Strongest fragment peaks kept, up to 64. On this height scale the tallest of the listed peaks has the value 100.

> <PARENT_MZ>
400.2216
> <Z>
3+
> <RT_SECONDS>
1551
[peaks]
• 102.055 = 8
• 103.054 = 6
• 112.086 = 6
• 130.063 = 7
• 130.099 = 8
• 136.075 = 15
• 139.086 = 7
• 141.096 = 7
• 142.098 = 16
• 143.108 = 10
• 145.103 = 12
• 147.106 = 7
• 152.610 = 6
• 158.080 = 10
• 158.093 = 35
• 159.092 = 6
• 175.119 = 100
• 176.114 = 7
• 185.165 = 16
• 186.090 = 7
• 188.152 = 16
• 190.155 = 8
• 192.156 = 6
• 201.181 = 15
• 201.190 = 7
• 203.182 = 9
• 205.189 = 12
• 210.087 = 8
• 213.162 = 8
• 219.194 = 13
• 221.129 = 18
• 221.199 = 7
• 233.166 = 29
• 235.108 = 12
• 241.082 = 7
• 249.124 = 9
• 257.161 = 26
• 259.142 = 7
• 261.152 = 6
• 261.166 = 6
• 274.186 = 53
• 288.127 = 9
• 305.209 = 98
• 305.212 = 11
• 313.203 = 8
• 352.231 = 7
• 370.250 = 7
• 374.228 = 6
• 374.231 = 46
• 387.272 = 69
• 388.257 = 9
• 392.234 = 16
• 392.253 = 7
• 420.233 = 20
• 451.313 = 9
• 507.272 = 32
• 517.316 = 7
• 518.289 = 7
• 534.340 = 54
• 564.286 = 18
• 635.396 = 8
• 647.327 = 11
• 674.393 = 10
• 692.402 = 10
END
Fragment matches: y1 +R = 175.119, y2 +V = 274.186, y3 +L = 387.272, y4 +F = 534.340, y5 +T = 635.396, y6 +G = 692.402, b2 +[+304.2054]-SD = 507.272, b3 +G = 564.286, y1-NH3 = 158.093, y2-NH3 = 257.161, y3-NH3 = 370.250, y4-NH3 = 517.316, y6-H2O = 674.393, b4-H2O = 647.327, int LV-CO = 185.165, int LV = 213.162, int TF-CO = 221.129, int TF = 249.124, R-NH3 immonium = 112.086, intact tag = 305.212
Call: [+304.2054]-SDGTFLVR, 99%
Mods: an iTRAQ 8-plex tag on the N-terminus
Mass error: -19.2 ppm
Protein match: Vav guanine nucleotide exchange factor 1 (VAV1, A0ABI8AQY7)
Residues: 690-697
Observed mass: 1197.643 Da
Residues whose order the peaks leave open: S1-D2

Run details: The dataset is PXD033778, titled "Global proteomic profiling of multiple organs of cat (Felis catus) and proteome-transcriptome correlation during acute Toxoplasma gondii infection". The sample was obtained from Felis catus. The sample: time: 7 days post-infection. Peptides were produced with trypsin as the protease. MS used: TripleTOF 5600.